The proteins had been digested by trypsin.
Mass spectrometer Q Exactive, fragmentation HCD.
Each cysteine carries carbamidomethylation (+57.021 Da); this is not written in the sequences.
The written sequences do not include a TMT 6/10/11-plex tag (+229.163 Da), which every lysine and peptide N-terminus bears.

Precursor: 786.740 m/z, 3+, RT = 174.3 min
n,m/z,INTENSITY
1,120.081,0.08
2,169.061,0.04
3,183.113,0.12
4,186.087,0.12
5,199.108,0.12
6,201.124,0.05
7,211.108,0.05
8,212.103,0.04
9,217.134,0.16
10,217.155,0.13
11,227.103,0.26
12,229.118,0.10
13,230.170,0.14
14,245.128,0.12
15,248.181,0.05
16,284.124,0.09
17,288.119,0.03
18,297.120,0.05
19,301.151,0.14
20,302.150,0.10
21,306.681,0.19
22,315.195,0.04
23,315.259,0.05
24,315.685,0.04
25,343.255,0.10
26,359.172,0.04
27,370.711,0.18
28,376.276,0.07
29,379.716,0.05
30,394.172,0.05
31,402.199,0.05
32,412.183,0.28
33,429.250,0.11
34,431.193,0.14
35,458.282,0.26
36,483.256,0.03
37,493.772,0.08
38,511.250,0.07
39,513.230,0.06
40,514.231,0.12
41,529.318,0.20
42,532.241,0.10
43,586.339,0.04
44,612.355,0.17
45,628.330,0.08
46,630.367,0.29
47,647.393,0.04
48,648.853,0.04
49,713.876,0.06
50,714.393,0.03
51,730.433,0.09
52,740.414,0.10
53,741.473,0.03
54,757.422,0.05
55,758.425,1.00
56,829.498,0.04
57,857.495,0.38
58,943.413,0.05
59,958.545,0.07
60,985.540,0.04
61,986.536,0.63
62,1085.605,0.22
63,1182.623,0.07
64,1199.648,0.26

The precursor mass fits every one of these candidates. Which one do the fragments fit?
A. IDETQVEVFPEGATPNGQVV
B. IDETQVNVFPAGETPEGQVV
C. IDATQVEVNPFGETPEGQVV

Answer: C
The b and y ion matches total 3 for A, 4 for B and 11 for C.

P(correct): 99%
Peaks accounted for: F immonium 120.081; int. GQ 186.087; int. TP 199.108; int. VE-CO 201.124; int. VE-H2O 211.108; int. NP 212.103; int. PF-CO 217.134; y2 217.155; int. PE 227.103; int. VE 229.118; tag ion 230.170; int. PF 245.128; int. PEG 284.124; int. DAT 288.119; int. ATQ 301.151; int. PFG 302.150; a1 315.259; b1 343.255; int. NPF 359.172; int. PEGQ 412.183; int. PFGE 431.193; b2 458.282; int. PEGQV 511.250; b3 529.318; int. PFGET 532.241; b4-H2O 612.355; y6 628.330; b4 630.367; a5 730.433; b5-H2O 740.414; b5 758.425; a6 829.498; b6 857.495; a7 958.545; b7 986.536; b8 1085.605; b9-NH3 1182.623; b9 1199.648